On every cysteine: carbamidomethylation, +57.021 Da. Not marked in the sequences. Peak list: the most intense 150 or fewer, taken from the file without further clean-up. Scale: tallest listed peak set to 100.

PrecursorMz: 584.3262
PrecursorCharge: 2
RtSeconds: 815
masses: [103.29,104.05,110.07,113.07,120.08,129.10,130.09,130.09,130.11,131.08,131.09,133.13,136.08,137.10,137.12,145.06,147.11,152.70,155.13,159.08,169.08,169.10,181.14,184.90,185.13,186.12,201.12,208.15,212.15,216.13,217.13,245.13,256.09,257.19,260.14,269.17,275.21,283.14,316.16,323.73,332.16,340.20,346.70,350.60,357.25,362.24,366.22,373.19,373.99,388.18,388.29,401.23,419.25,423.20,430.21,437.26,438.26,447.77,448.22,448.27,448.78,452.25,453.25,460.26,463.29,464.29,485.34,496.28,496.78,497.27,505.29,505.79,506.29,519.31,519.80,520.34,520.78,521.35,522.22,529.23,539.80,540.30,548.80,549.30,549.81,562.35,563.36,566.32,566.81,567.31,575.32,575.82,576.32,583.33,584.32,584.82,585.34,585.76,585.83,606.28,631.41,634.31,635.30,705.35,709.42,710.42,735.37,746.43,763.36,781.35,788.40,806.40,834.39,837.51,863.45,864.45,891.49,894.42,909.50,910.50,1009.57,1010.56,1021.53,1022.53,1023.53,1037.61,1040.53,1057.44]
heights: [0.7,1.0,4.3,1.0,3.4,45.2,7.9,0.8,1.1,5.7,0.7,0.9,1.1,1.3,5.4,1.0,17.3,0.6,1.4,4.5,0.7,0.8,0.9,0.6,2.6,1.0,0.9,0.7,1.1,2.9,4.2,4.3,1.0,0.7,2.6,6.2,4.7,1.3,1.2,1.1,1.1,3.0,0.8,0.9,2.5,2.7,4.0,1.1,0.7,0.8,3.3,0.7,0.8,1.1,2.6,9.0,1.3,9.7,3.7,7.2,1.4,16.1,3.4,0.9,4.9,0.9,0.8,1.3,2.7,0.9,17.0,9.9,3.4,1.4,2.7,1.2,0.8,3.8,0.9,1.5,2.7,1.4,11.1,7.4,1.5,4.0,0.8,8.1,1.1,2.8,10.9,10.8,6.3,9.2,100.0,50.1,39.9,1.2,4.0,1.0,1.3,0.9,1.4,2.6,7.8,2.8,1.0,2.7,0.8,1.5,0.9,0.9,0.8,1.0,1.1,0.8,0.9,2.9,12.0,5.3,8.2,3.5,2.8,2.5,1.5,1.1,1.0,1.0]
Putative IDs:
1. ASN[Deamidated]GKFVTSKK (probable, 90%)
PTMs: deamidation on N3
Calculated mass: 1166.6295 Da
Error: +7.1 ppm
Protein's organism: Homo sapiens
Order not fixed by the main ion series: none
Marked peaks:
120.08 Imm-F
129.10 y1-H2O
130.09 y1-NH3
130.11 y1-H2O M+1
131.08 a2
147.11 y1
159.08 b2
256.09 b3-H2O
257.19 y2-H2O
275.21 y2
346.70 y6-NH3 2+
362.24 y3
388.18 internal SN[Deamidated]GK
447.77 y8 2+
448.22 internal N[Deamidated]GKF
448.27 y8 2+ M+1
448.78 y8 2+ M+2
463.29 y4
464.29 y4 M+1
496.28 y9-H2O 2+
505.29 y9 2+
505.79 y9 2+ M+1
506.29 y9 2+ M+2
539.80 y10-H2O 2+
540.30 y10-H2O 2+ M+1
548.80 y10 2+
549.30 y10 2+ M+1
549.81 y10 2+ M+2
562.35 y5
563.36 y5 M+1
575.32 prec-H2O 2+
575.82 prec-H2O 2+ M+1
576.32 prec-H2O 2+ M+2
584.32 prec 2+
584.82 prec 2+ M+1
606.28 b6
705.35 b7
709.42 y6
710.42 y6 M+1
788.40 b8-H2O
806.40 b8
837.51 y7
1009.57 y9
1010.56 y9 M+1
1021.53 b10

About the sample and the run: Sampled organism(s): Homo sapiens. The sample: extract: whole proteome; method: triplex SILAC (light/medium/heavy), basic reversed-phase fractionation, Q Exactive; silac mix: light lenalidomide 1 uM, medium lenalidomide 10 uM, heavy DMSO; fraction: 13. Digestion was done with trypsin. Fragmentation mode: HCD.